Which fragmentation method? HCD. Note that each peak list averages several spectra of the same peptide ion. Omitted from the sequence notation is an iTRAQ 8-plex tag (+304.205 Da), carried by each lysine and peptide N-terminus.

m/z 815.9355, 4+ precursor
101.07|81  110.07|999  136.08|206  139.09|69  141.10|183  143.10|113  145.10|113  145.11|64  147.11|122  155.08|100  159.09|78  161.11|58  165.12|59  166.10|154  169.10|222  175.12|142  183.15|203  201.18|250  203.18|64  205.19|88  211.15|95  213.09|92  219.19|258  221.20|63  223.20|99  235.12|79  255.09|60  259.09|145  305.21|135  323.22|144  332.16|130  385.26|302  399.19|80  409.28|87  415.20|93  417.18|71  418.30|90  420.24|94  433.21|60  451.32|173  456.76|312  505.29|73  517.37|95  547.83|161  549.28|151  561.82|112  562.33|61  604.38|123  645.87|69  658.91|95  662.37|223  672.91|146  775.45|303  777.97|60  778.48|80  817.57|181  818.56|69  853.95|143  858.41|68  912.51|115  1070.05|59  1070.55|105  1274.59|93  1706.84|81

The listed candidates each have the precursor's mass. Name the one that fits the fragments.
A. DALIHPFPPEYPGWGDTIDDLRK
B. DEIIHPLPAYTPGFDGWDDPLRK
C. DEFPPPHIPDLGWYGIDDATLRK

Candidate B.

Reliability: firm, 99%
Matched peaks: {"110.07": "Imm-H", "136.08": "Imm-Y", "159.09": "Imm-W", "305.21": "tag ion", "332.16": "int. PAY", "409.28": "y4++", "417.18": "int. PGFD", "420.24": "b1+", "433.21": "int. PAYT", "451.32": "y1+", "456.76": "b5++", "505.29": "b6++", "549.28": "b2+", "561.82": "b7++", "562.33": "b7++ M+1", "645.87": "b9++", "662.37": "b3+", "775.45": "b4+", "853.95": "y12++", "912.51": "b5+", "1070.05": "y16++", "1070.55": "y16++ M+1"}